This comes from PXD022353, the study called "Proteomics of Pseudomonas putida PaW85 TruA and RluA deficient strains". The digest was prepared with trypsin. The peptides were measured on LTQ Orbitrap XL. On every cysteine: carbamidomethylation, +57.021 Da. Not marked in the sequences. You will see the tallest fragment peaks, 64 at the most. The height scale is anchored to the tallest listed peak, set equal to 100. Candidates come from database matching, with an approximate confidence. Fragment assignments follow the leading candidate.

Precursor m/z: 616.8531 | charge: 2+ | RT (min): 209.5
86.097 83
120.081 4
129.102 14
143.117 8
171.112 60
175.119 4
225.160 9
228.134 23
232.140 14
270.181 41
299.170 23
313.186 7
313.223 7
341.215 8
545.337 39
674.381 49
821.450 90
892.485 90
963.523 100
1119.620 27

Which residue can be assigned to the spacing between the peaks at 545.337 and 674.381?
The residue matching the gap of 129.044 is glutamate (E), residue mass 129.043.

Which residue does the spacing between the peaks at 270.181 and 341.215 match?
With a residue mass of 71.037, alanine (A) matches the gap of 71.034.

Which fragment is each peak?
| m/z | ion |
|---|---|
| 175.119 | y(1) |
| 232.140 | y(2) |
| 545.337 | y(5) |
| 674.381 | y(6) |
| 821.450 | y(7) |
| 892.485 | y(8) |
| 963.523 | y(9) |
| 1119.620 | y(11) |
| 171.112 | b(2) |
| 270.181 | b(3) |
| 341.215 | b(4) |
| 143.117 | a(2) |
| 313.223 | a(4) |
| 228.134 | internal-GVA |
| 299.170 | internal-GVAA |
| 86.097 | imm(L/I) |
| 120.081 | imm(F) |

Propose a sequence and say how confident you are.
* IGVAAFESLLGR - near certain

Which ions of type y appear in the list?
y1, y2, y5, y6, y7, y8, y9 and y11.

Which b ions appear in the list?
b2, b3 and b4.

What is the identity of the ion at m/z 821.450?
m/z 821.450: y(7), the last 7 residues (FESLLGR), charge 1+.